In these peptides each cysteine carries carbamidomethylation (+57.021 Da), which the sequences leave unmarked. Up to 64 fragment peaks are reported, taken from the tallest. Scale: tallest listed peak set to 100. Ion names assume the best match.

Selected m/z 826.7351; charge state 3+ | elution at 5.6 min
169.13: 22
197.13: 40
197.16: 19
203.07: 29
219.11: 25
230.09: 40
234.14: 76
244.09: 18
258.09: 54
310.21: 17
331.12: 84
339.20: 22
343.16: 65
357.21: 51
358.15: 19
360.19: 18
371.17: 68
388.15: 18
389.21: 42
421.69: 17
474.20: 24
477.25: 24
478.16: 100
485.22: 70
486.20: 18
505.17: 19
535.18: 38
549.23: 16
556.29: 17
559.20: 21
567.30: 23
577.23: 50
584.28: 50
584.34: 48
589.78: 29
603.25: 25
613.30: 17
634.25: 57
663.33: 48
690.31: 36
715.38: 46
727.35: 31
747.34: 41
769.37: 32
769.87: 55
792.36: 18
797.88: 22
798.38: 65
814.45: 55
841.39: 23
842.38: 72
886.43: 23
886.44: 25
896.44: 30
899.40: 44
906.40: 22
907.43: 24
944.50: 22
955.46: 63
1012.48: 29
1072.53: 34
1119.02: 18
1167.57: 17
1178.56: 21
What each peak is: 234.14 y2, 477.25 y4, 663.33 y5, 792.36 y6, 906.40 y7, 1178.56 y10, 589.78 y10²⁺, 1119.02 y19²⁺, 357.21 b3, 584.34 b5, 715.38 b6, 814.45 b7, 1072.53 b9, 339.20 b3-H2O, 343.16 int(IDN), 474.20 int(DNLM)
Peptide matches:
#1 KIDNLMVEELDGSKNEWGWSK: 99%
Calculated monoisotopic mass: 2477.1897 Da
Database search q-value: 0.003
Protein's organism: Plasmodium falciparum
Observed mass: 2477.183 Da
Order not fixed by the main ion series: K1-I2, N4-L5, L10-D11, G12-K14, G18-W19, S20-K21

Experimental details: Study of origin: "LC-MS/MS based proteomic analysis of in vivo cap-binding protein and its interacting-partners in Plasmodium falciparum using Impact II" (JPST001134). Organism(s): Plasmodium falciparum 3D7. Experimental condition: strain: 3D7. Peptides were produced with trypsin as the protease. The mass spectrometer was impact II.